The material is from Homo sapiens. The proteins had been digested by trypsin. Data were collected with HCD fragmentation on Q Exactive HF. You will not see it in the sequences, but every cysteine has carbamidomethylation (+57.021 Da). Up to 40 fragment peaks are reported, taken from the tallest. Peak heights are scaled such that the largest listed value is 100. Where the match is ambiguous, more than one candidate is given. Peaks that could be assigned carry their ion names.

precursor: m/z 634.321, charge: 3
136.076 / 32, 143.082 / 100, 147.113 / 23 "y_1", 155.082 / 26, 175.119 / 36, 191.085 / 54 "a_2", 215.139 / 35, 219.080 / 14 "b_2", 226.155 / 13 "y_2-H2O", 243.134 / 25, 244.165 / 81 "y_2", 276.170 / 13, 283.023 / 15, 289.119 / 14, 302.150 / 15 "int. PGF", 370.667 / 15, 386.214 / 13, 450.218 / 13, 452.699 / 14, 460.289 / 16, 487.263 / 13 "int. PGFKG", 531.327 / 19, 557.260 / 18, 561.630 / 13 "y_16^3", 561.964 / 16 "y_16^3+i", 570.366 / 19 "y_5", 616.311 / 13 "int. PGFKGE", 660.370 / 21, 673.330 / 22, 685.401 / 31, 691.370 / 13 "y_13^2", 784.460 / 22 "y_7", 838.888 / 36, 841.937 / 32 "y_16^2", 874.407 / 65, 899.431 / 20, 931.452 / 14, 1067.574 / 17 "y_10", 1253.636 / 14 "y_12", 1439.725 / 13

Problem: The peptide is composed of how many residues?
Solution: Its length is 18 residues.

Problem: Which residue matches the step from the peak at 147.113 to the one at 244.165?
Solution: Gap 97.052: proline (P), residue mass 97.053.

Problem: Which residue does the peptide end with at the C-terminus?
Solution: Lysine (K).

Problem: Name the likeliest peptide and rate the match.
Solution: SMPGFKGEGPEVDVNLPK
ID confidence: near certain, 99%
Lower-ranked matches: none